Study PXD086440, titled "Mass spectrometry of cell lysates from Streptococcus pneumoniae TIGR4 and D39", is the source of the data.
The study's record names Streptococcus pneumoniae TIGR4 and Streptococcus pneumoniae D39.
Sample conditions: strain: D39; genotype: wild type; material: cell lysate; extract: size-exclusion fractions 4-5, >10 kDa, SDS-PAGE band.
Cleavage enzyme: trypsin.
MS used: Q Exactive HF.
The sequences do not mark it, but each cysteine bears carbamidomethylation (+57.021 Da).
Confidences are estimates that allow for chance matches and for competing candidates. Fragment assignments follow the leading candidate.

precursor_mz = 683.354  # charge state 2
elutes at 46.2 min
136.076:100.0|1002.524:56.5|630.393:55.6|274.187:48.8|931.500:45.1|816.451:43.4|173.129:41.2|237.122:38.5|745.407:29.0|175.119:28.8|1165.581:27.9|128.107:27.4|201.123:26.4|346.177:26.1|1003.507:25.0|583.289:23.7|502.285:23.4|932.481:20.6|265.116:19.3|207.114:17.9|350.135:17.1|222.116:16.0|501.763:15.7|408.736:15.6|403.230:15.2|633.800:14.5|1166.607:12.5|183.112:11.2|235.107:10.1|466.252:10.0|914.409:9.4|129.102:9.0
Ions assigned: 175.119 is y1, 274.187 is y2, 403.230 is y3, 630.393 is y5, 745.407 is y6, 816.451 is y7, 408.736 is y7(2+), 931.500 is y8, 466.252 is y8(2+), 1002.524 is y9, 501.763 is y9(2+), 1165.581 is y10, 583.289 is y10(2+), 201.123 is b2, 183.112 is b2-H2O, 346.177 is b3-H2O, 173.129 is a2, 207.114 is internal YA-CO, 235.107 is internal YA, 237.122 is internal TY-CO, 265.116 is internal TY, 350.135 is internal YAD, 136.076 is immonium Y
Peptide: VTYADADKVEVR (99%)
PTMs: none; Molecular formula: C59H96N16O21; Share of listed intensity explained: 82%; Bonds covered: 9 of 11; Organism: Streptococcus pneumoniae; Neutral mass: 1364.693 Da; Order taken from the database: V1-T2, K8-V9